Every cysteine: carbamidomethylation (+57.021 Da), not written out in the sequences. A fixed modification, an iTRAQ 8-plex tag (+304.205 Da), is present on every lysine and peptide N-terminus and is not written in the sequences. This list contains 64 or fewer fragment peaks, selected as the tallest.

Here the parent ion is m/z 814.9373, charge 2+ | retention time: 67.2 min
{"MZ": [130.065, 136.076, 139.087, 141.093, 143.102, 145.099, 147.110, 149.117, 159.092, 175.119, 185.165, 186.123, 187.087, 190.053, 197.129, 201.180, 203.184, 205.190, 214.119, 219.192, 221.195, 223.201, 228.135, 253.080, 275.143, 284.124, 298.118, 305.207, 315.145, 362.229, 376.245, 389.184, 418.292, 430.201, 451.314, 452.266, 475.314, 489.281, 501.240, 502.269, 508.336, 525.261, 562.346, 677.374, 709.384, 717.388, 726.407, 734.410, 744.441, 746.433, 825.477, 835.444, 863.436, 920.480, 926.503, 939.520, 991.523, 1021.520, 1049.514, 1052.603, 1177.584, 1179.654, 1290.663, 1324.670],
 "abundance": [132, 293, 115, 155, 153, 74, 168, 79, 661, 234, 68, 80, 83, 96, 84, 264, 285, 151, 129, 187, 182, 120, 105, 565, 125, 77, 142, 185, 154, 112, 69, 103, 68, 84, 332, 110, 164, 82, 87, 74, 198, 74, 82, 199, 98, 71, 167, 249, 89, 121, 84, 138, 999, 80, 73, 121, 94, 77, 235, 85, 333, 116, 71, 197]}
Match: FWAADVIFAER (moderate, 70%)
Fragment assignments: 159.092 [imm. W]; 175.119 [y1]; 709.384 [b3]; 717.388 [y6-NH3]; 734.410 [y6]; 920.480 [y8]; 991.523 [y9]; 1177.584 [y10]

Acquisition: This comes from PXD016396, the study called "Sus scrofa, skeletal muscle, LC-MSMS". The sample material stems from Sus scrofa domesticus. Experimental condition: run type: fraction series; strain: Duroc x Landrace x Large White crossbred; material: longissimus dorsi skeletal muscle; multiplexed diets: control (1.31% lysine), lysine deficiency (0.83% lysine), lysine rescue, pooled reference; fraction: 8. Digestion protease: trypsin. Acquisition: HCD on Orbitrap Fusion.